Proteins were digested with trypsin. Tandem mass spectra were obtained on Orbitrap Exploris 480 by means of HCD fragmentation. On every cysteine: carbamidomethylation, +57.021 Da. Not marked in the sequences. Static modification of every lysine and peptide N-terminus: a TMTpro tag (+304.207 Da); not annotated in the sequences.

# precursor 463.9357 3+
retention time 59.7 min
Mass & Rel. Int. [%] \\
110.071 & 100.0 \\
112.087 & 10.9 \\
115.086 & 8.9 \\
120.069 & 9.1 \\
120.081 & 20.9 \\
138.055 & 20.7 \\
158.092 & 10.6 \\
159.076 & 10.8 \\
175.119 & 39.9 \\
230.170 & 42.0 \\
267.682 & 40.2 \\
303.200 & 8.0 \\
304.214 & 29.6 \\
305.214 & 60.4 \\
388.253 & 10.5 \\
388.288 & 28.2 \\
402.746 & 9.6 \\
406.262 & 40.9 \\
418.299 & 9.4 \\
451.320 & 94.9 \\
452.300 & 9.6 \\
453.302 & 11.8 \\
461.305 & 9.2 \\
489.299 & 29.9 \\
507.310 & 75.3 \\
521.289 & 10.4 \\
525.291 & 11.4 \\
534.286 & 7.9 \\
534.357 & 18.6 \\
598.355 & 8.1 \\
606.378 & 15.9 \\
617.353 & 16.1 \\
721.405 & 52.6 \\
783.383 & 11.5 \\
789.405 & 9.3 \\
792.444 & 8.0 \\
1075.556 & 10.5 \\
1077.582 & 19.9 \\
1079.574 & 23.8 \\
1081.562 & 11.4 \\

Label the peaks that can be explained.
451.320,y(1) +K
598.355,y(2) +M(+15.99)
406.262,b(1) +T
507.310,b(2) +T
606.378,b(3) +V
721.405,b(4) +D
792.444,b(5) +A
534.357,y(2)-64
489.299,b(2)-18
305.214,whole tag

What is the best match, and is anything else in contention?
TTVDAM(+15.99)K
Reliability: confident, 99%

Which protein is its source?
Charged multivesicular body protein 5 (CHMP5, Q9NZZ3), residues 104 to 110.

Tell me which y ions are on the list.
y1 and y2.

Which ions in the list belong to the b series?
b1, b2, b3, b4 and b5.